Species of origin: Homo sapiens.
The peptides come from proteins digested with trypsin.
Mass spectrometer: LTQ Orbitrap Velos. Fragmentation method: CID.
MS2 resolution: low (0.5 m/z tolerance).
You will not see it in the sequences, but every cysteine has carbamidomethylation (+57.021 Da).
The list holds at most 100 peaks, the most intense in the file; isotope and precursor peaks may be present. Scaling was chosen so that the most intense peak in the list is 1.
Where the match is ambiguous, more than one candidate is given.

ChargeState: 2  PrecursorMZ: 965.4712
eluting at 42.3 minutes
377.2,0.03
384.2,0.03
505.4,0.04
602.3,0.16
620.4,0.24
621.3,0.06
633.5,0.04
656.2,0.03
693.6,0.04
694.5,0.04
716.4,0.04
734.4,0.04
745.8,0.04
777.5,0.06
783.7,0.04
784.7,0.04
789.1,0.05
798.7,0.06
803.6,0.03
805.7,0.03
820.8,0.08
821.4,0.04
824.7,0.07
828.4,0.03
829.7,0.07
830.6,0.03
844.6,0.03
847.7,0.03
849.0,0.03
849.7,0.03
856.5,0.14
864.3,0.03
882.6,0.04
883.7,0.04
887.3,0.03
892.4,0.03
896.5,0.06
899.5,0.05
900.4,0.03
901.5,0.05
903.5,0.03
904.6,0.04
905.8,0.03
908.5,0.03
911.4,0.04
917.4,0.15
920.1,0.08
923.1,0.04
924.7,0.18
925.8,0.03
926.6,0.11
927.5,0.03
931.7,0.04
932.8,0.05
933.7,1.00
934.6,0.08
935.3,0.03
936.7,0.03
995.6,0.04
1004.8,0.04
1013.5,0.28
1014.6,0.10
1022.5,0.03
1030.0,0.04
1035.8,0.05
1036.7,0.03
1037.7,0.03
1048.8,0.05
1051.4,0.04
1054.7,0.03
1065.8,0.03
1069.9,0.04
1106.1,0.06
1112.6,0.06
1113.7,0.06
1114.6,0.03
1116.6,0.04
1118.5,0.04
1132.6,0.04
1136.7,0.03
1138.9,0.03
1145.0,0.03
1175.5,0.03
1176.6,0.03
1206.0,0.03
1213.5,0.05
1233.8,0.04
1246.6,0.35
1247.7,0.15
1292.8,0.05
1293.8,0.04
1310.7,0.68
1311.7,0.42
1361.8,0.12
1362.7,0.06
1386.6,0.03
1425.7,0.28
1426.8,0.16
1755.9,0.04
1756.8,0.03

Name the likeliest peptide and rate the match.
FAASKDPTVSQTFM[Oxidation]LDR
Confidence: 99%

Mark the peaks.
mz,ion
1310.7,y11
1311.7,y11 isotope
1013.5,y8
1425.7,y12
620.4,b6
602.3,b6-H2O
1426.8,y12 isotope
917.4,b9
856.5,y15 2+
926.6,y7
1014.6,y8 isotope
1112.6,y9
621.3,b6 isotope
899.5,b9-H2O
505.4,b5
995.6,y8-H2O
1755.9,b16
1132.6,b11
1756.8,b16 isotope
377.2,b4
908.5,y7-H2O
927.5,y7 isotope